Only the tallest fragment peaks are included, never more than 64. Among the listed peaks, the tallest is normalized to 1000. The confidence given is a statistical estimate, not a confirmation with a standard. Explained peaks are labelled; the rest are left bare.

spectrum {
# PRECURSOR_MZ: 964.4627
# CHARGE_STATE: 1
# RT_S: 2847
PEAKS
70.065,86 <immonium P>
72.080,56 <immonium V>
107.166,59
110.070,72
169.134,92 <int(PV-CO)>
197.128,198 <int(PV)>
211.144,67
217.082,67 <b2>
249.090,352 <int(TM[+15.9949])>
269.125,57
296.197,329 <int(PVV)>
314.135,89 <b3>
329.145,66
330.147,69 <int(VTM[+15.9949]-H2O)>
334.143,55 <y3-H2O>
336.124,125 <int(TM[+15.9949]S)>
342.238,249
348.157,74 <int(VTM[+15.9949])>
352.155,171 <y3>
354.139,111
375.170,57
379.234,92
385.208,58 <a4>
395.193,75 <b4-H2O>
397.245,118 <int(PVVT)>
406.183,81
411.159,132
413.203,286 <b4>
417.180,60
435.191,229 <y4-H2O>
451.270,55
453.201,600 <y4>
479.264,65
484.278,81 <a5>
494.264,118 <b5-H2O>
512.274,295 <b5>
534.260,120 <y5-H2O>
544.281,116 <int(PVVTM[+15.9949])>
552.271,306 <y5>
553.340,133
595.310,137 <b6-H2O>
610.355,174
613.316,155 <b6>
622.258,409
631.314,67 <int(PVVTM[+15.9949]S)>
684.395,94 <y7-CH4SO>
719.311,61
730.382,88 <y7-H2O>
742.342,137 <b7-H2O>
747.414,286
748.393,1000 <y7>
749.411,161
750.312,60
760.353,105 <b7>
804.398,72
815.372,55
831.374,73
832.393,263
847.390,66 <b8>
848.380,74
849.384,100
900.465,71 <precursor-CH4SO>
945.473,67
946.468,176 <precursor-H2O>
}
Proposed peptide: SEPVVTM[+15.9949]SV
P(correct): 99%
Elemental formula: C40H69N9O16S
Bonds covered: 7 of 8
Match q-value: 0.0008
Source protein: Protein SON (SON, P18583)
Protein positions: 260-268
Species: Homo sapiens
Precursor neutral mass: 963.455 Da
Order not fixed by the main ion series: S1-E2
Probable co-eluting peptide: SEHGPNPIL, charge 1, m/z 963.50; its peaks: y3 342.238, b3 354.139, b4 411.159, y6 610.355, b6 622.258, b7 719.311, y7 747.414, b8 832.393

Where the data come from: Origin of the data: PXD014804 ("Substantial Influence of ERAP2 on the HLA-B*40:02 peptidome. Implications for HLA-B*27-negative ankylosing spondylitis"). Sample origin: Homo sapiens. Measurement was carried out with no protease digestion. These are HCD spectra acquired on Q Exactive.